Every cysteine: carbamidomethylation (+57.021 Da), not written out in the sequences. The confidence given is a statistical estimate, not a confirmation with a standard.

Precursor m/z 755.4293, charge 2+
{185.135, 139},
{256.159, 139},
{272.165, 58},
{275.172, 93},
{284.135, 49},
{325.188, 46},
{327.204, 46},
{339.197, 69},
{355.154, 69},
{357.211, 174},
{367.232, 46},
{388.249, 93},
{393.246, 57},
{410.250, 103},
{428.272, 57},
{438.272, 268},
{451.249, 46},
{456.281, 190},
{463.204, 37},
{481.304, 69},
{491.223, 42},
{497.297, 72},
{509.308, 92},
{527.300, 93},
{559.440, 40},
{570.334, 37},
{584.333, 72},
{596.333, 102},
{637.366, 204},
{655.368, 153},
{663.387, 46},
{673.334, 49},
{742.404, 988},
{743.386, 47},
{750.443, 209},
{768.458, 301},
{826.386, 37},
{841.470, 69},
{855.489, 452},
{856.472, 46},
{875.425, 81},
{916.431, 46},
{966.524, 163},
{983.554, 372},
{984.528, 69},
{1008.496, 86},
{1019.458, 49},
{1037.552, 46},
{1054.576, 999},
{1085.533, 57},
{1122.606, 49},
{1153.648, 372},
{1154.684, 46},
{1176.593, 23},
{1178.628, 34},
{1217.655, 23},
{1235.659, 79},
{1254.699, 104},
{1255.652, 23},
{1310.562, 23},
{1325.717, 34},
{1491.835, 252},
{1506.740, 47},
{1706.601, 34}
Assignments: y3 +GAK (275.172), y4 +I (388.249), y7 +PEQ (742.404), y8 +L (855.489), y9 +Q (983.554), y10 +A (1054.576), y11 +V (1153.648), y12 +T (1254.699), y13 +A (1325.717), y13^2+ (663.387), b2 +LA (185.135), b3 +A (256.159), b4 +T (357.211), b5 +V (456.281), b6 +A (527.300), b7 +Q (655.368), b8 +L (768.458), b11 +PEQ (1122.606), b12 +I (1235.659), y9-NH3 (966.524), y10-NH3 (1037.552), b4-H2O (339.197), b5-H2O (438.272), b6-H2O (509.308), b7-H2O (637.366), b8-H2O (750.443), b12-H2O (1217.655), int. PEQ (355.154)
Interpretation: LAATVAQLPEQIGAK
Certainty: 0.99
Chemical formula: C67H116N18O21 | Calculated mass: 1508.8562 Da | Matched intensity: 74% | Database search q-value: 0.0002 | Neutral mass: 1508.844 Da | Residues the ladder does not order: L1-A2, P9-Q11, G13-K15

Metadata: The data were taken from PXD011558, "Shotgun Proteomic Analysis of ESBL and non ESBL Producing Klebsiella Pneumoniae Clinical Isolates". The origin of the sample is Klebsiella pneumoniae subsp. pneumoniae KP5-1. Protease for the digest: trypsin. Data acquired on TripleTOF 5600.